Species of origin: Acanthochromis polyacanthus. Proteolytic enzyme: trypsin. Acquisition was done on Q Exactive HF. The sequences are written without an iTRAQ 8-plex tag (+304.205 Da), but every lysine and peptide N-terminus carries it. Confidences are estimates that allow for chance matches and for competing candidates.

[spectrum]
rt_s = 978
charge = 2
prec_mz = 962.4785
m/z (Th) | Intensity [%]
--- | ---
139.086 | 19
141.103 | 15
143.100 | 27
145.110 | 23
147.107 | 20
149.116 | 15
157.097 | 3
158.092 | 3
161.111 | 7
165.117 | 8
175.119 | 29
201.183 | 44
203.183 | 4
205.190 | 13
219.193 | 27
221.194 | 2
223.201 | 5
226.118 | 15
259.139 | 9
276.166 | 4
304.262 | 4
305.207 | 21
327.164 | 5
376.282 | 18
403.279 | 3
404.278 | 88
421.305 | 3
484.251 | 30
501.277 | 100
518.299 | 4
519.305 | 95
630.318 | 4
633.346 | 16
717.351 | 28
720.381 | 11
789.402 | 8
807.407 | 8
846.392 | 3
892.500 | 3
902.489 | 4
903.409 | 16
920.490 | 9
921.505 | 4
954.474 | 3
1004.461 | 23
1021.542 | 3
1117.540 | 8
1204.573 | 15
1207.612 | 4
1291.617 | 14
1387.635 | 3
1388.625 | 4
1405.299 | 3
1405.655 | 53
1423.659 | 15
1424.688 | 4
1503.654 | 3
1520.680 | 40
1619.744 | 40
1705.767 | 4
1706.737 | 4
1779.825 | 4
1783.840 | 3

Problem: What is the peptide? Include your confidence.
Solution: VDNSSLTGESEPQTR
Estimated probability: 99%

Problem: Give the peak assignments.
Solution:
175.119,y1
276.166,y2
501.277,y4
630.318,y5
717.351,y6
846.392,y7
903.409,y8
1004.461,y9
1117.540,y10
1204.573,y11
1291.617,y12
1405.655,y13
1520.680,y14
404.278,b1
519.305,b2
633.346,b3
720.381,b4
807.407,b5
920.490,b6
1021.542,b7
1207.612,b9
1423.659,b11
158.092,y1-NH3
259.139,y2-NH3
484.251,y4-NH3
1387.635,y13-H2O
1388.625,y13-NH3
1503.654,y14-NH3
789.402,b5-H2O
902.489,b6-H2O
376.282,a1
892.500,a6
226.118,PQ internal
327.164,PQT internal